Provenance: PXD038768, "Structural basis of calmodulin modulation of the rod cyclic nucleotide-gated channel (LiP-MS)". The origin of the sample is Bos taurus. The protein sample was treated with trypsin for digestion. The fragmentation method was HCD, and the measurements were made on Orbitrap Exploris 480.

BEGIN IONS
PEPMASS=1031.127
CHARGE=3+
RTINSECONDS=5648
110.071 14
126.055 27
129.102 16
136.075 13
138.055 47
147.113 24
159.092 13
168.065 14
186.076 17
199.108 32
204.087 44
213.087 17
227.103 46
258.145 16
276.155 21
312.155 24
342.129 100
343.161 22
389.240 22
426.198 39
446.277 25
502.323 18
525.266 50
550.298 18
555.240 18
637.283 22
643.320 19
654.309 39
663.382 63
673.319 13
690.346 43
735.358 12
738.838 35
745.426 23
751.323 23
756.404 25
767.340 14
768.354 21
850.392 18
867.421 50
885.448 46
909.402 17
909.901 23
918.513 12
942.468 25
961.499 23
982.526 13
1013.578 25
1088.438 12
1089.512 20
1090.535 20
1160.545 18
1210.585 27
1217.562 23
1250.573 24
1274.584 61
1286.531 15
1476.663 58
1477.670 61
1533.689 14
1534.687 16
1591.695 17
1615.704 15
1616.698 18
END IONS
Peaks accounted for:
- 342.129: PED internal
- 1274.584: b11
- 1477.670: y12 isotope
- 1476.663: y12
- 885.448: b7
- 738.838: y12 2+
- 1210.585: b11-CH4SO
- 942.468: b8
- 756.404: b6
- 147.113: y1
- 1250.573: y10
- 961.499: y8
- 909.901: y15 2+ isotope
- 745.426: y6
- 389.240: y3
- 276.155: y2
- 1090.535: y9
- 1089.512: b9
- 643.320: b5
- 1616.698: b14 isotope
- 1160.545: b10
- 502.323: y4
- 1591.695: y13
- 909.402: y15 2+
- 129.102: y1-H2O
- 258.145: y2-H2O
- 1615.704: b14
- 1286.531: b22-H2O 2+
- 110.071: imm H
- 136.075: imm Y
- 159.092: imm W
Match: YLH(cam)TALEGM(ox)ANPEDPEC(cam)ESEGWLLEK, probability 0.60; (cam)-YLHTALEGM(ox)ANPEDPEC(cam)ESEGWLLEK, probability 0.05
Same sequence; the site is what is uncertain.
Observed mass: 3090.359 Da